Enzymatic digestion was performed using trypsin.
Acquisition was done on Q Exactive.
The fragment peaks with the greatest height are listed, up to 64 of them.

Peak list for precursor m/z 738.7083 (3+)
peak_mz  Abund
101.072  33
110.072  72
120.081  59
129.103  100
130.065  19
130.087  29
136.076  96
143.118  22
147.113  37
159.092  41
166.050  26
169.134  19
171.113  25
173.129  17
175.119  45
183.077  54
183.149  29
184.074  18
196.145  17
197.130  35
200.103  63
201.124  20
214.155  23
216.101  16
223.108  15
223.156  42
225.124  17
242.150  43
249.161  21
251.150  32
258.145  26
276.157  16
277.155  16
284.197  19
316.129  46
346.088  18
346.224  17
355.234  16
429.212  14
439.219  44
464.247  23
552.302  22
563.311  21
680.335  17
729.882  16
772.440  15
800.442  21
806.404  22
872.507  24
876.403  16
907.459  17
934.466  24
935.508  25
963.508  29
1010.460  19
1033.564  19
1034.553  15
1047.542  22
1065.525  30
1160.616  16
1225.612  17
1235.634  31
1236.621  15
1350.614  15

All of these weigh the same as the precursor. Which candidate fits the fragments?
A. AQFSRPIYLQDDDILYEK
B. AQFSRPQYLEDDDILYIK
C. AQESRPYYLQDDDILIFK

AQFSRPIYLQDDDILYEK, labeled A. Ion matches (b and y): 9 for A, 4 for B and 3 for C.

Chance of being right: 0.99
Annotated peaks: y1 147.113; y2 276.157; y3 439.219; y4 552.302; y8 1010.460; y15^2+ 934.466; b2 200.103; b7 800.442; b8 963.508; y1-18 129.103; y1-17 130.087; y2-18 258.145; b2-17 183.077; a8 935.508; internal DDD 346.088; immonium Q 101.072; immonium F 120.081; immonium Y 136.076